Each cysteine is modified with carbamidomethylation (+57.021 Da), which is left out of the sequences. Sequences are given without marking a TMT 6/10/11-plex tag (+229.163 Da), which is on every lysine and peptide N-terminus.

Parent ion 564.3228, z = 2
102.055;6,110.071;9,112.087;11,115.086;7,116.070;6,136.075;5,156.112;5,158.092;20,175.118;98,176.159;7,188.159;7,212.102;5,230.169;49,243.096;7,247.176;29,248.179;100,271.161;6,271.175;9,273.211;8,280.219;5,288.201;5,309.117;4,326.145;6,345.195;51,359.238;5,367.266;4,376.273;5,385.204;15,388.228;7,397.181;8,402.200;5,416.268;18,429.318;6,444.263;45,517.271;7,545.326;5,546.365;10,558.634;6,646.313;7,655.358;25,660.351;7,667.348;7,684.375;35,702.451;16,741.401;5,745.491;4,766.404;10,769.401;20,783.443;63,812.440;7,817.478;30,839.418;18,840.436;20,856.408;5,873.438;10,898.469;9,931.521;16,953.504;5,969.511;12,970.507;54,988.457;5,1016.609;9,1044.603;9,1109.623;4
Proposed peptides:
1. DVPNNALR, 99%
PTMs: only the fixed ones
Calculated mass: 1126.6298 Da
Bonds covered: 6 of 7
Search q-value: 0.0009
Protein's organism: Nematostella vectensis
Measured neutral mass: 1126.631 Da
Residues the ladder does not order: P3-N4
Matched peaks: imm R-NH3 112.087, y1-NH3 158.092, y1 175.118, int PN 212.102, cleaved tag 230.169, y2-NH3 271.175, y2 288.201, int PNN 326.145, b1 345.195, y3 359.238, int PNNA 397.181, a2 416.268, b2 444.263, b4 655.358, y6-NH3 667.348, y6 684.375, a5 741.401, b5 769.401, y7 783.443, a6 812.440, b6 840.436

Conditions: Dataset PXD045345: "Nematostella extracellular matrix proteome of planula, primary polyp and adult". The sample comes from Nematostella vectensis. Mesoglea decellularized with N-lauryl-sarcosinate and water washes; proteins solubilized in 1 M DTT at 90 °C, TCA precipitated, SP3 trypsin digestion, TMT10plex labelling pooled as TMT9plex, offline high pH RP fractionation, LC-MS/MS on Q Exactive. Sample details: material: decellularized mesoglea (extracellular matrix). Enzyme: trypsin. Note that the instrument was Q Exactive.